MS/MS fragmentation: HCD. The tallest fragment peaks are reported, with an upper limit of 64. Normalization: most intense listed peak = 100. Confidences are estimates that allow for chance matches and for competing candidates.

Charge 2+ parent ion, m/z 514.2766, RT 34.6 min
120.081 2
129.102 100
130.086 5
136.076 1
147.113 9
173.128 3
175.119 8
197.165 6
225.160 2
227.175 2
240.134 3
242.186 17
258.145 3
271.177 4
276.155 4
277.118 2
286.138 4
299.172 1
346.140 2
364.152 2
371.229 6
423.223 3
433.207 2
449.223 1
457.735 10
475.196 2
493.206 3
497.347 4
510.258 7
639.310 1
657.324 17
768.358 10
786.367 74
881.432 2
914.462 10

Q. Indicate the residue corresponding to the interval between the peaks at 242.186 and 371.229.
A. Observed 129.043, residue mass 129.043, matched to glutamate (E).

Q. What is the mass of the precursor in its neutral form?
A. 1026.539 Da, calculated as (m/z − 1.00728) × 2.

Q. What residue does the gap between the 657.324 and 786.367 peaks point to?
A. Difference 129.043, in line with glutamate (E) (residue mass 129.043).

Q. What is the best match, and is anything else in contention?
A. {"IKEFSFEK": "highly likely", "LKEFSFEK": "less likely"}

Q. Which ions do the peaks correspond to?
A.
ion	m/z
y1	147.113
y2	276.155
y3	423.223
y4	510.258
y5	657.324
y6	786.367
y7	914.462
y7(2+)	457.735
b2	242.186
b3	371.229
b7	881.432
y1-H2O	129.102
y1-NH3	130.086
y2-H2O	258.145
y5-H2O	639.310
y6-H2O	768.358
y7-NH3(2+)	449.223
b2-NH3	225.160
int. EF	277.118
int. EFS-H2O	346.140
int. EFS	364.152
imm. F	120.081

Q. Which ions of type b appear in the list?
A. b2, b3 and b7.

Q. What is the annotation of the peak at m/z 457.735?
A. m/z 457.735 is assigned as y7(2+), that is, the last 7 residues (KEFSFEK), charge 2+.

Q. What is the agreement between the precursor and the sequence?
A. Error 0.0 ppm vs. calculated m/z 514.2766.

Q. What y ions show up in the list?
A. y1, y2, y3, y4, y5, y6 and y7.